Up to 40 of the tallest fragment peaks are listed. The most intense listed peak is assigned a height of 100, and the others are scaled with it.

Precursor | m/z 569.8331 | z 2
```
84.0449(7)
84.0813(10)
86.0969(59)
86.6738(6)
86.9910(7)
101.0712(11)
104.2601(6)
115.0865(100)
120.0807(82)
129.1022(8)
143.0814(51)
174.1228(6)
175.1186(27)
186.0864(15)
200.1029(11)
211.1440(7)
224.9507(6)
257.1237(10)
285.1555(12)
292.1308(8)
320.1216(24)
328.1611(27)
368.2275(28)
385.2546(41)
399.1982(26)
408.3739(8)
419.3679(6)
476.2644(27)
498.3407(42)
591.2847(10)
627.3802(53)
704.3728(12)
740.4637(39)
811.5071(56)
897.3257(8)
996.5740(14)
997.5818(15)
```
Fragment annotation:
* 175.12 = y1
* 385.25 = y3
* 498.34 = y4
* 627.38 = y5
* 740.46 = y6
* 811.51 = y7
* 996.57 = y9
* 143.08 = b1
* 200.10 = b2
* 328.16 = b3
* 399.20 = b4
* 368.23 = y3-NH3
* 115.09 = a1
* 186.09 = internal-GQ
* 211.14 = internal-LP
* 257.12 = internal-GQA
* 84.04 = immonium E-H2O
* 86.10 = immonium L/I
* 101.07 = immonium Q
* 997.58 = y9 13C
Ranking:
  [+43.0058]-VGQALELPLR (confidence 99%)
PTMs: carbamylation on the N-terminus; Monoisotopic mass: 1137.6506 Da; Mass error: +0.9 ppm; Explained intensity: 72%; Protein: Nuclear pore membrane glycoprotein 210 (NUP210, Q8TEM1); Location: 549-558; Protein's organism: Homo sapiens; Order not shown by the fragments: P8-L9

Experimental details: Species sampled: Homo sapiens. Conditions of this sample: material: cultured cells; fraction: HILIC fraction 9. The peptides result from digestion with trypsin. Ions fragmented via HCD.